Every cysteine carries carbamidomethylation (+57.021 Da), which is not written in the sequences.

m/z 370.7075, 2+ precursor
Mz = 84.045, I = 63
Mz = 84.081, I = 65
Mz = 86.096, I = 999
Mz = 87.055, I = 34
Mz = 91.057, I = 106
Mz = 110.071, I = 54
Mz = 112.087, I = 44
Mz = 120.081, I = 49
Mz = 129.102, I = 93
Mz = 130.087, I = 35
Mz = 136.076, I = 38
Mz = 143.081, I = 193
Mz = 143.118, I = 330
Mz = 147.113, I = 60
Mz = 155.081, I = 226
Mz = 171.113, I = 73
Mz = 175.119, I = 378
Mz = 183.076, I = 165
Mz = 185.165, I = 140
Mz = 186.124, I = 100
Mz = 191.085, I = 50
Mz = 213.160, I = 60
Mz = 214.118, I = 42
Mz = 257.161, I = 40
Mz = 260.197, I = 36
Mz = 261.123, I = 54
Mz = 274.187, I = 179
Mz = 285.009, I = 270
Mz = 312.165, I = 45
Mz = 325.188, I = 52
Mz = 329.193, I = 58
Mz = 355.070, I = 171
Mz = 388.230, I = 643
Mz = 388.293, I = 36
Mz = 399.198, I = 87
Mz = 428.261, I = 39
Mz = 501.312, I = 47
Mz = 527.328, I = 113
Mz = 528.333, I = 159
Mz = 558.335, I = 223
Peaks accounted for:
175.119 → y1 +R
274.187 → y2 +V
388.230 → y3 +N
501.312 → y4 +L
558.335 → y5 +G
183.076 → b2 +(pyro)-QA
257.161 → y2-17
84.045 → a1
155.081 → a2
143.118 → GL-28 internal
171.113 → GL internal
186.124 → NV-28 internal
214.118 → NV internal
86.096 → imm L/I
87.055 → imm N
112.087 → imm R-17
Likeliest peptide: (pyro)-QAGLNVR
ID confidence: 98%
Formula: C31H53N11O10
Calculated monoisotopic mass: 739.3977 Da
Precursor error: +3.7 ppm
Explained intensity: 64%
Cleavages seen: 5 of 6
Protein's organism: Cupriavidus metallidurans
Measured neutral mass: 739.400 Da
Order not shown by the fragments: Q1-A2

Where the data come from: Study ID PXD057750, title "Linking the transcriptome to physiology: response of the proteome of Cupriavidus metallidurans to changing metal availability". This one is from Cupriavidus metallidurans CH34. Experimental condition: medium: Tris-buffered mineral salt medium with sodium gluconate. Proteolytic enzyme: trypsin. The instrument in this experiment was Orbitrap Exploris 480; ions were fragmented by HCD.